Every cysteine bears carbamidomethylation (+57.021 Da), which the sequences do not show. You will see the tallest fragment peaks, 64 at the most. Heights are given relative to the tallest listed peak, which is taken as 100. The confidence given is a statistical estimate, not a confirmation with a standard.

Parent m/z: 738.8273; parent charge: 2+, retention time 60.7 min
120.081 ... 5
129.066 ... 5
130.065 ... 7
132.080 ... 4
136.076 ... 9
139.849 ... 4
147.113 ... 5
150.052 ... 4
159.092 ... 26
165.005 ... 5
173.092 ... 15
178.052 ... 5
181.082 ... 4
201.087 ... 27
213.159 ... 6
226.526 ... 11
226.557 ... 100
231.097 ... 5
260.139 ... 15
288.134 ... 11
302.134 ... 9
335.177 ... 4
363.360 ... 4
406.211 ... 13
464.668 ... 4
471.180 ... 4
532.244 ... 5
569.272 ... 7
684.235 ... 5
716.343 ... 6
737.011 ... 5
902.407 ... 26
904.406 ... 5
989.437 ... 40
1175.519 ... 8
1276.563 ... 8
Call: AETWSGEFYCVK
Confidence in the match: 99%
Elemental formula: C67H93N15O21S; Mass error: +0.6 ppm; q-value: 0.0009; Measured neutral mass: 1475.640 Da
Interpreted peaks: y8 = 989.437, b2 = 201.087, imm W = 159.092, y7 = 902.407, a2 = 173.092, internal-TW-CO = 260.139, y3 = 406.211, internal-TW = 288.134, b3 = 302.134, imm Y = 136.076, y10 = 1276.563, y9 = 1175.519, y4 = 569.272, y5 = 716.343, y1 = 147.113, internal-ET = 231.097, imm F = 120.081

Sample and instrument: Sample conditions: material: tomb wall material. The proteins underwent trypsin digestion. Which instrument and fragmentation? Orbitrap Exploris 480 and HCD.